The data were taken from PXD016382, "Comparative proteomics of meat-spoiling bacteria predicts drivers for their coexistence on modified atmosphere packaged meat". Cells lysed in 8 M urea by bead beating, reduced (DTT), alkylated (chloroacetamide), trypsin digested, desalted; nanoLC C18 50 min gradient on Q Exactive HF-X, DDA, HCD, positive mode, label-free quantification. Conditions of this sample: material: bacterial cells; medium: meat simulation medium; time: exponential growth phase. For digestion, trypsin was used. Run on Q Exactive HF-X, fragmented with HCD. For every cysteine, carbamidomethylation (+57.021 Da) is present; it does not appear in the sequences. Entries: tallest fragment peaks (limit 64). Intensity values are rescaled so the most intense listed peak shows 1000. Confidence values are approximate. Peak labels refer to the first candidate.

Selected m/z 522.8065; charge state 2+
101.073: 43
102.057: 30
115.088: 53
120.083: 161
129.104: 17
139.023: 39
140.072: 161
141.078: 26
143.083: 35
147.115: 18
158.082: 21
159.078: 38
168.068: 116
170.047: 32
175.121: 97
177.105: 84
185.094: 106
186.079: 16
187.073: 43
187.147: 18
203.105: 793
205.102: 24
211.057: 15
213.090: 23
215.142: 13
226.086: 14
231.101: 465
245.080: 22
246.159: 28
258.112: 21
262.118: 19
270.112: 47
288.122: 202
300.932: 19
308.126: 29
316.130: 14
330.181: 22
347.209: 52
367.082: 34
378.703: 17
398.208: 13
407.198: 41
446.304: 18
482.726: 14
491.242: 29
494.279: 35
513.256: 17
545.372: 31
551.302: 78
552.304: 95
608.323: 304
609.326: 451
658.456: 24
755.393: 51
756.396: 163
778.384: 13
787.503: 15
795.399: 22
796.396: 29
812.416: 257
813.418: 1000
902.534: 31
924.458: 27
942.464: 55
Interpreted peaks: 102.057 Imm-E, 115.088 a2, 129.104 y1-H2O, 143.083 b2, 147.115 y1, 258.112 b3, 446.304 y4, 545.372 y5, 658.456 y6, 787.503 y7, 902.534 y8
Best hit: AAN(deam)EIVTVVK [0.75]; something unlisted [0.25]